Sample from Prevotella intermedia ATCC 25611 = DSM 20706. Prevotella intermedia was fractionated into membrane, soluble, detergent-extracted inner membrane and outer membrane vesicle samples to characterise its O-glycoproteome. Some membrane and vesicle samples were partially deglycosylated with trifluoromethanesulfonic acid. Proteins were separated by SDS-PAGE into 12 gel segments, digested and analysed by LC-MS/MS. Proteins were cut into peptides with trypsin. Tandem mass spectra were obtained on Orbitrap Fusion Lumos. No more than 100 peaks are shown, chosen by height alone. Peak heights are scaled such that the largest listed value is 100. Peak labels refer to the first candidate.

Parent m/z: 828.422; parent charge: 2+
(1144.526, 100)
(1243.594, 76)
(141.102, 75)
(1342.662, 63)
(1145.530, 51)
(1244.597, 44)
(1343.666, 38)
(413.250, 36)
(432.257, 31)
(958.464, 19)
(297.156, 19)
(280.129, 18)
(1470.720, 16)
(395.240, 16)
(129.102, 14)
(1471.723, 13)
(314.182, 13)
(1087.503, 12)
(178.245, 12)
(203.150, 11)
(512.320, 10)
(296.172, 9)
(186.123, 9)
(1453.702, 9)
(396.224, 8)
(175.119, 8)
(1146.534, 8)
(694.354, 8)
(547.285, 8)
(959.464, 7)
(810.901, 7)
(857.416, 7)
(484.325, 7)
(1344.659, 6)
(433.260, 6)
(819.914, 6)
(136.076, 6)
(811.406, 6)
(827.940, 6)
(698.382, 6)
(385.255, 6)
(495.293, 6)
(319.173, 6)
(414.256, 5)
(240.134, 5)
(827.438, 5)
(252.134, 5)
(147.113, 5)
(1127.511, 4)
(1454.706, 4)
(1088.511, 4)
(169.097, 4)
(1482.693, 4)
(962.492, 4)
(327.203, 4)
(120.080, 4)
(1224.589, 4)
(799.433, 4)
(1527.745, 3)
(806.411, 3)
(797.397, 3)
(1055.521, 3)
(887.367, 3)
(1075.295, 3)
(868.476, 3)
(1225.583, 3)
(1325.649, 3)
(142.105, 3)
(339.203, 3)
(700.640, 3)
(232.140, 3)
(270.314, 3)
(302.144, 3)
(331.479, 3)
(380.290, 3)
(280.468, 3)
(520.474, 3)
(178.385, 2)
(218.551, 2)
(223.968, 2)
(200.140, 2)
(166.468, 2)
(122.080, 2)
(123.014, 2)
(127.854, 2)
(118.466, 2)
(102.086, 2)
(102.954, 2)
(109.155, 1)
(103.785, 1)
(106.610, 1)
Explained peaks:
mz,ion
120.080,immonium F
136.076,immonium Y
175.119,y1
186.123,b1
232.140,y2
296.172,b2-H2O
297.156,b2-NH3
302.144,y3-NH3
314.182,b2
319.173,y3
327.203,internal QVV
385.255,a3
395.240,b3-H2O
396.224,b3-NH3
413.250,b3
414.256,b3+i
432.257,y4
433.260,y4+i
484.325,a4
495.293,b4-NH3
512.320,b4
547.285,y5
694.354,y6
698.382,b6
799.433,b7
819.914,prec-NH3^2
857.416,y7
958.464,y8
959.464,y8+i
962.492,b8
1087.503,y9
1088.511,y9+i
1144.526,y10
1145.530,y10+i
1146.534,y10+2i
1224.589,b10
1225.583,b10+i
1243.594,y11
1244.597,y11+i
1342.662,y12
1343.666,y12+i
1344.659,y12+2i
1453.702,y13-NH3
1454.706,y13-NH3+i
1470.720,y13
1471.723,y13+i
Interpretation: (+57.02)-KQVVGETYFDLSGR
Certainty: medium
Alternatives: K(+57.02)QVVGETYFDLSGR (very low)
These differ only in where the modification sits.
Precursor neutral mass: 1654.829 Da